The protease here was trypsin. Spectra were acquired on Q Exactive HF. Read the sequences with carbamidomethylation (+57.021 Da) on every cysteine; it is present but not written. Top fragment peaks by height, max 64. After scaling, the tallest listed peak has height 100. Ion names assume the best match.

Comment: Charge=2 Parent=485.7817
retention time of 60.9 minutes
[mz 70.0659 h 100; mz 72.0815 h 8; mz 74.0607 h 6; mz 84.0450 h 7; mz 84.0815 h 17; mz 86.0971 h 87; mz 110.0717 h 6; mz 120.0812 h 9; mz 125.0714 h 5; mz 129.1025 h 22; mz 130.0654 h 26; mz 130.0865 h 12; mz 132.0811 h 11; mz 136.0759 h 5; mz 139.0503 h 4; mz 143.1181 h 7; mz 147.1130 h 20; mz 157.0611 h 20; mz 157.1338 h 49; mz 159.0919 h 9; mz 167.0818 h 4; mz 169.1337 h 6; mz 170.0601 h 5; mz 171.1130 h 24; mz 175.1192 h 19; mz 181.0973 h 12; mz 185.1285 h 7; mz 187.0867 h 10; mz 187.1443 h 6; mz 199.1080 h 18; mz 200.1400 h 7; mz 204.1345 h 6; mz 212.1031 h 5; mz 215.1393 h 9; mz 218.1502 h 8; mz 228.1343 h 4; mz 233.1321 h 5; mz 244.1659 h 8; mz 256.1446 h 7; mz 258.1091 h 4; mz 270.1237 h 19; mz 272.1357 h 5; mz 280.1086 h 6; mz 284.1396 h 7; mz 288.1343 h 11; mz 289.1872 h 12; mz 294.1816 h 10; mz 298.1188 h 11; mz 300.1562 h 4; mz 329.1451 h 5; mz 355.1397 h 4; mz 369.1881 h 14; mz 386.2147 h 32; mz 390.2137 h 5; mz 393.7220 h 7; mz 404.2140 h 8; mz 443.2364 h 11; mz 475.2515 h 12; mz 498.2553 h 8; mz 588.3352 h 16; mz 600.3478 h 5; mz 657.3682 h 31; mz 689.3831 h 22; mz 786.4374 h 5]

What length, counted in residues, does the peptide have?
Length: 10 residues.

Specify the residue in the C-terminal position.
Lysine (K).

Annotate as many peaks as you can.
y1 +K 147.1130
y2 +A 218.1502
y3 +A 289.1872
y4 +D 404.2140
y5 +A 475.2515
y6 +L 588.3352
y7 +T 689.3831
y8 +P 786.4374
y8 2+ 393.7220
b2 +AI 185.1285
y1-H2O 129.1025
y1-NH3 130.0865
y2-H2O 200.1400
a2 157.1338
internal PT-CO 171.1130
internal PT-H2O 181.0973
internal TL-CO 187.1443
internal PT 199.1080
internal TL 215.1393
internal ADA 258.1091
internal LAD 300.1562
internal ADAA 329.1451
internal PTLAD 498.2553
imm. P 70.0659
imm. T 74.0607
imm. K-NH3 84.0815
imm. L/I 86.0971

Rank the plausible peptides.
{"AIPTLADAAK": "99%"}

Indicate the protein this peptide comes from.
Iron-regulated surface determinant protein A (isdA, P0C1S5), residues 179 to 188; number of other genes with the same peptide: 5.